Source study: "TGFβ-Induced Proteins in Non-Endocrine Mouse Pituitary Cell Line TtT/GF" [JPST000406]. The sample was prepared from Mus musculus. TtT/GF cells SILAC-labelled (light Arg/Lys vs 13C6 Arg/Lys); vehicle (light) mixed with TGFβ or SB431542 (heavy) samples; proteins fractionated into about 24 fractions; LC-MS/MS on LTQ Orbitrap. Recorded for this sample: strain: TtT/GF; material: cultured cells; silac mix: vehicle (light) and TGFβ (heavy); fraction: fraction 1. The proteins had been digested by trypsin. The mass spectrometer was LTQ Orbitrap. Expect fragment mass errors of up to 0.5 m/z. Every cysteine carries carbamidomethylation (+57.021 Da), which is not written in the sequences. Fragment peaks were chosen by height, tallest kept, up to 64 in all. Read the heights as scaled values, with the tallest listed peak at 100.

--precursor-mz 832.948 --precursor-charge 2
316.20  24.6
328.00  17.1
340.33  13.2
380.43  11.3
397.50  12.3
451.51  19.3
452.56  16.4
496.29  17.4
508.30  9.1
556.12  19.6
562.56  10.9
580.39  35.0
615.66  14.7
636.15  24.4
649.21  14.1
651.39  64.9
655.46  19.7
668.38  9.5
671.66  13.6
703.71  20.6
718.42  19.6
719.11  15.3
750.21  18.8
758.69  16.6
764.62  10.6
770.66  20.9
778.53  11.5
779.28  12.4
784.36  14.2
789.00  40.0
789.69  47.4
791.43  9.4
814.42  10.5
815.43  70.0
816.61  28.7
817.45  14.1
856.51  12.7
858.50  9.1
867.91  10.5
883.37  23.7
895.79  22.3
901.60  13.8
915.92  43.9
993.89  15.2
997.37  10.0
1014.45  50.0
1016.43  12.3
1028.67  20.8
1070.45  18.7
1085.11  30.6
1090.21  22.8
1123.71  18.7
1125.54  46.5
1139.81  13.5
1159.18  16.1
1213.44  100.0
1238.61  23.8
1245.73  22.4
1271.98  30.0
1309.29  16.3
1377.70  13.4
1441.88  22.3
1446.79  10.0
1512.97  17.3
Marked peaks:
y5 580.39
y6 651.39
b6 655.46
y7 764.62
b8-H2O 883.37
b8 901.60
b9 1014.45
y10 1125.54
b11 1213.44
y11 1238.61
b13 1441.88
Match: LLEALDDMLAQDIAK[Label:13C(6)]
Certainty: secure
Modifications: a heavy SILAC label on K15
Formula: C66[13C]6H123N17O25S
Monoisotopic mass: 1663.8798 Da
Backbone bonds with an ion: 8 of 14
Protein match: EH domain-containing protein 2 (Ehd2, Q8BH64)
Taxon: Mus musculus
Order taken from the database: L1-A4, D7-M8, D12-I13, A14-K15